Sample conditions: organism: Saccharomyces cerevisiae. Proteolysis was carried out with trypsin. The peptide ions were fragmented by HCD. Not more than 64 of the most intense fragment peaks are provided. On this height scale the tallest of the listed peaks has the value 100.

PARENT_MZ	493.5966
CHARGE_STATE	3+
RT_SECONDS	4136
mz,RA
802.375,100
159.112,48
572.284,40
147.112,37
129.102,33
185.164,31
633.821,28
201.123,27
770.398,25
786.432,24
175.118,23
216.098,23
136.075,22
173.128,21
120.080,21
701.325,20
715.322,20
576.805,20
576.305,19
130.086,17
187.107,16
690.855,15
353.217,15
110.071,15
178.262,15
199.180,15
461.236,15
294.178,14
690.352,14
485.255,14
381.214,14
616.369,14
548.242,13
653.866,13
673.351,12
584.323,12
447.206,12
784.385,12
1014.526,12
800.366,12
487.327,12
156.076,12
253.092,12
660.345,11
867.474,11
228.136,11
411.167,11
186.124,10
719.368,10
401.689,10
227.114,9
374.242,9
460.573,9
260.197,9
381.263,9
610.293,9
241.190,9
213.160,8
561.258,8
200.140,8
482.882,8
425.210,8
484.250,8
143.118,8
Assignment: VLDHFNHEINIK
Chance of being right: 99%
Monoisotopic mass: 1477.7678 Da | Explained intensity: 31% | Bonds covered: 10 of 11 | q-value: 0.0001 | Order taken from the database: N6-H7
Fragment ions: 110.071: Imm-H | 120.080: Imm-F | 129.102: y1-H2O | 130.086: y1-NH3 | 147.112: y1 | 185.164: a2 | 213.160: b2 | 260.197: y2 | 374.242: y3 | 460.573: y11^3+ | 487.327: y4 | 576.305: y9^2+ | 576.805: y9^2+ isotope | 610.293: b10^2+ | 616.369: y5 | 633.821: y10^2+ | 690.352: y11^2+ | 690.855: y11^2+ isotope | 867.474: y7 | 1014.526: y8